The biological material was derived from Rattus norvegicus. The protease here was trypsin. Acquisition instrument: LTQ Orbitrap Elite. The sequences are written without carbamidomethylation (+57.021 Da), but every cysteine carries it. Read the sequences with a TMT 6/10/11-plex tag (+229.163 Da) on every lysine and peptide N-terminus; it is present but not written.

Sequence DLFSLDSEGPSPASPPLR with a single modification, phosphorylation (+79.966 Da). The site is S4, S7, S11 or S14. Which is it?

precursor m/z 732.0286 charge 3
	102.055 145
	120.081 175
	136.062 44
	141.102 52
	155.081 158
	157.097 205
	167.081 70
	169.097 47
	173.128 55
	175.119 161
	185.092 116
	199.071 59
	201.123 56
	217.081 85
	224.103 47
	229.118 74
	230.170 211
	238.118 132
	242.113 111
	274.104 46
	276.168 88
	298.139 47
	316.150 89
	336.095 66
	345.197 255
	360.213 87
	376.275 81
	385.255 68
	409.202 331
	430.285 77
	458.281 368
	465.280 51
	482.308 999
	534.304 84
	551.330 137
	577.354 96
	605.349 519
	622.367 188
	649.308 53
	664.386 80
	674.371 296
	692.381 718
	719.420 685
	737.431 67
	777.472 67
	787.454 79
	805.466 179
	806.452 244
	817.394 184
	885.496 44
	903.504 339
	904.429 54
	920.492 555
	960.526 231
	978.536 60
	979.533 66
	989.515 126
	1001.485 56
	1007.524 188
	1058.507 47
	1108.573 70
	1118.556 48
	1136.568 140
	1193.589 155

The modification sits at S14, so the peptide is DLFSLDSEGPSPAS[Phospho]PPLR. A modification at S14 accounts for y7²⁺ at 409.202, y5 at 649.308 and y7 at 817.394, whereas one at S11 does not. Placement on S14 fits y7²⁺ at 409.202, y7 at 817.394 and b7 at 1007.524; placement on S7 does not. Evidence: y7²⁺ at 409.202, b4 at 692.381 and b6 at 920.492. Fits S14. Does not fit S4.

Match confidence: 99%
Annotated peaks:
ion	m/z
Imm-E	102.055
Imm-F	120.081
internal PA-CO	141.102
internal GP	155.081
internal PS-CO	157.097
internal PS-H2O	167.081
internal PA	169.097
internal SL-CO	173.128
y1	175.119
internal PS	185.092
internal SE-H2O	199.071
internal SL	201.123
internal SE	217.081
internal GPS-H2O	224.103
internal LD	229.118
tag ion	230.170
internal GPS	242.113
internal SEG	274.104
y5-H3PO4²⁺	276.168
y5-H2O²⁺	316.150
internal PAS[Phospho]	336.095
b1	345.197
y7-H3PO4²⁺	360.213
y3	385.255
y7²⁺	409.202
a2	430.285
b2	458.281
y4-NH3	465.280
y4	482.308
y5-H3PO4	551.330
a3	577.354
b3	605.349
y6-H3PO4	622.367
y5	649.308
a4	664.386
b4-H2O	674.371
b4	692.381
y7-H3PO4	719.420
a5	777.472
b5-H2O	787.454
b5	805.466
y8-H3PO4	806.452
y7	817.394
y9-H3PO4	903.504
y8	904.429
b6	920.492
y10-H3PO4	960.526
a7	979.533
b7-H2O	989.515
y9	1001.485
b7	1007.524
y10	1058.507
a8	1108.573
b8-H2O	1118.556
b8	1136.568
b9	1193.589